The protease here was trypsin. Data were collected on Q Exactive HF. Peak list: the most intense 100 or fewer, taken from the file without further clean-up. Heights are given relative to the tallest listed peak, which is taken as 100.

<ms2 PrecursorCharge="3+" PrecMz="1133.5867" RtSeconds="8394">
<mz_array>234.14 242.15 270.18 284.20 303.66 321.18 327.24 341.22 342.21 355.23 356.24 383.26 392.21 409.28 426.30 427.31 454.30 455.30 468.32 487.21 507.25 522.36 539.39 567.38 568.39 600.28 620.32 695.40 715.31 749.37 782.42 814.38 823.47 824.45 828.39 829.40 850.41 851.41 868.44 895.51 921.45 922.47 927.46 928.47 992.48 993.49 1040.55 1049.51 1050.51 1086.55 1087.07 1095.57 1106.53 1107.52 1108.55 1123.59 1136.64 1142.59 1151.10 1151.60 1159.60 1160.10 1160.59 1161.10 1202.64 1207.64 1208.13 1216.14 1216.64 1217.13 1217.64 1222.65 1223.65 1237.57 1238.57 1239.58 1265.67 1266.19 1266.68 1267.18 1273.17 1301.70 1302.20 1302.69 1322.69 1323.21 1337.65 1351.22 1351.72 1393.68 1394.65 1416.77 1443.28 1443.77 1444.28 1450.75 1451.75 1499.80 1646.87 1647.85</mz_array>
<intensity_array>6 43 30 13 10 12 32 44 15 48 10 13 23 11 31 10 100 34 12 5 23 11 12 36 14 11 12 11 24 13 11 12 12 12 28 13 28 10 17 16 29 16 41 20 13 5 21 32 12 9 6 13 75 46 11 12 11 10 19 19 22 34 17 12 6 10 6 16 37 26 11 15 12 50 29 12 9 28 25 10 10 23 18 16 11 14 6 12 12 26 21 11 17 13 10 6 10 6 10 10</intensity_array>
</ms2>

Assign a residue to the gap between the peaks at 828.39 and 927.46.
The residue matching the gap of 99.07 is valine (V), residue mass 99.07.

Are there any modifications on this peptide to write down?
No, there is none to report.

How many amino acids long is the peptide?
Residue count: 34.

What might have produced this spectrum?
DLIEEDLVITVADKPVALAGVMGGAATEIDASSK (confidence 99%)

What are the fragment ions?
y(2) = 234.14, y(3) = 321.18, y(4) = 392.21, y(5) = 507.25, y(6) = 620.32, y(7) = 749.37, y(8) = 850.41, y(9) = 921.45, y(10) = 992.48, y(11) = 1049.51, y(12) = 1106.53, y(13) = 1237.57, y(15) = 1393.68, b(3) = 342.21, b(5) = 600.28, b(6) = 715.31, b(7) = 828.39, b(8) = 927.46, b(9) = 1040.55, b(10)-H2O = 1123.59, b(11)-H2O = 1222.65, b(26)-H2O++ = 1266.19, int. LAG = 242.15, int. VAL = 284.20, int. LAGV = 341.22, int. VALA = 355.23, int. VALA isotope = 356.24, b(7) isotope = 829.40, y(8) isotope = 851.41, b(8) isotope = 928.47, y(10) isotope = 993.49, y(11) isotope = 1050.51, b(11)-H2O isotope = 1223.65, y(13) isotope = 1238.57, y(13) 2nd isotope = 1239.58, b(26)-H2O++ isotope = 1266.68, b(26)-H2O++ 2nd isotope = 1267.18